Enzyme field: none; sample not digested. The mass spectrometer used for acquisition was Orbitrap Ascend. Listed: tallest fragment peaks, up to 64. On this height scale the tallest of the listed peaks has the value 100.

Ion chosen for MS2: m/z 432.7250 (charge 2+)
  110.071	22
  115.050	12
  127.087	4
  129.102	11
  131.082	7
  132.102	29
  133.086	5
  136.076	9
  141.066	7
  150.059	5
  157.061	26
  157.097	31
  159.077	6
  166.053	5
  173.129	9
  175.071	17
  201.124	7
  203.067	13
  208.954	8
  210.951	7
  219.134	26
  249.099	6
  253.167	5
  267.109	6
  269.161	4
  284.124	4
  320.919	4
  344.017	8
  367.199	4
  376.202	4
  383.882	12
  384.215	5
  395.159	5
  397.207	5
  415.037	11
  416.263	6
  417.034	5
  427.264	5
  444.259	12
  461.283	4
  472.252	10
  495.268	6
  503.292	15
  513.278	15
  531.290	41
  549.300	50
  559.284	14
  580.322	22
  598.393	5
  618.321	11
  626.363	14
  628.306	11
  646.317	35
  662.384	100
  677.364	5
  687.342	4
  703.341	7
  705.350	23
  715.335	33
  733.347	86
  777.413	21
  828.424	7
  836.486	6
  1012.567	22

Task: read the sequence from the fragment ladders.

The neutral mass is 863.435 Da for the 2+ precursor at m/z 432.7250.

y-ion series, C-terminus onward, starting at 19.018 (water plus a proton):
y1 132.102: +113.084 = L/I
y2 219.134: +87.032 = S
y? 549.300: +330.166 = a stretch that the mass alone does not identify
y? 662.384: +113.084 = L/I
y? 777.413: +115.029 = D
Last y ion to MH+: 87.03 = S

Reading from the N-terminal end, the b series starts at a proton (1.007):
b2 203.067: +202.060 = maybe A + M, or C + V, or D + S; order not shown
b4 472.252: +269.185 = maybe L/I + R; order not shown
b5 559.284: +87.032 = S
b6 646.317: +87.033 = S
b7 733.347: +87.030 = S
Step from the last b ion to MH+ less water: 113.09 = L/I

Between the cleavages of b 472.252 and y 549.300, by the precursor mass: 156.10 = R

We match the spectrum to SDIRSSSL, calculated mass 863.435 Da. Note that the steps do not separate L from I.

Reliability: high
Annotation:
  132.102 y1 +L
  219.134 y2 +S
  549.300 y5 +RSS
  662.384 y6 +I
  777.413 y7 +D
  203.067 b2 +SD
  472.252 b4 +IR
  559.284 b5 +S
  646.317 b6 +S
  733.347 b7 +S
  201.124 y2-H2O
  531.290 y5-H2O
  628.306 b6-H2O
  715.335 b7-H2O
  175.071 a2
  444.259 a4
  618.321 a6
  705.350 a7